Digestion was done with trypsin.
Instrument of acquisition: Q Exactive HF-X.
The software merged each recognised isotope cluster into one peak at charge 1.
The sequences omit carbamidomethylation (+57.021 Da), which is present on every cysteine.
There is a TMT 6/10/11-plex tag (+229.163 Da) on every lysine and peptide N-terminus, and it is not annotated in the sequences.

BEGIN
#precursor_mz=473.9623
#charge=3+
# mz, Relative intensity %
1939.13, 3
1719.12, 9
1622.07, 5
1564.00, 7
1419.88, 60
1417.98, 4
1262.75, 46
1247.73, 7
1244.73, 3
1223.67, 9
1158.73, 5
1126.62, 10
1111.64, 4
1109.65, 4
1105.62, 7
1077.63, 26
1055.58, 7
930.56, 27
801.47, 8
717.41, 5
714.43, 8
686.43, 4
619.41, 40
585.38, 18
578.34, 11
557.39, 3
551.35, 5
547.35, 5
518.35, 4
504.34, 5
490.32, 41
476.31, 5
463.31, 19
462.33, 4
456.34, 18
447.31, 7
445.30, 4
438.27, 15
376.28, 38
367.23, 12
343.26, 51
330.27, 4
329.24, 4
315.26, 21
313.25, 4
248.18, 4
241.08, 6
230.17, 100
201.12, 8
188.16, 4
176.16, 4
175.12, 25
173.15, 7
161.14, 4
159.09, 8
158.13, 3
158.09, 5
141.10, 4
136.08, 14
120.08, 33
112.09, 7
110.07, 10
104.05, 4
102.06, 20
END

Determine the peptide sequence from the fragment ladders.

The uncharged mass of the precursor at m/z 473.9623 (3+) is 1418.865 Da.

In the y series, reading runs from the C-terminus and begins at water plus a proton (19.018):
y1 175.12: +156.10 = R
y3 619.41: +444.29 = tentatively K(+229.16) + S, order unknown
y 930.56: +311.15 = an unresolved gap
y 1077.63: +147.07 = F
End of the y ladder to MH+: 342.24 = L/I with the terminal +229.16

b series, read from the N-terminus, beginning at a proton (1.007):
b1 343.26: +342.25 = L/I with the terminal +229.16
b2 490.32: +147.06 = F
b 801.47: +311.15 = an unresolved gap
b 1158.73: +357.26 = K(+229.16)
Difference between MH+ less water and the last b ion: 243.13 = tentatively R + S, order unknown

Joining the ladders at b 1158.73 and y 175.12: 87.03 = S

These steps get as far as LF<311.15>KSR, leaving the gaps open. Mass does not tell L from I, so L stands for either.

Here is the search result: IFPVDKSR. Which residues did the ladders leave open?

311.15 Da is PVD, whose residues add up to 311.148.
Calculated mass 1418.865 Da; observed 1418.865 Da.

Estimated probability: 99%
Explained peaks: y1 (175.12); y3 (619.41); y6 (930.56); y7 (1077.63); b1 (343.26); b2 (490.32); b5 (801.47); b6 (1158.73); y1-17 (158.09); y4-17 (717.41); a1 (315.26); a2 (462.33); parent (1419.88); immonium R-17 (112.09); immonium F (120.08); tag ion (230.17)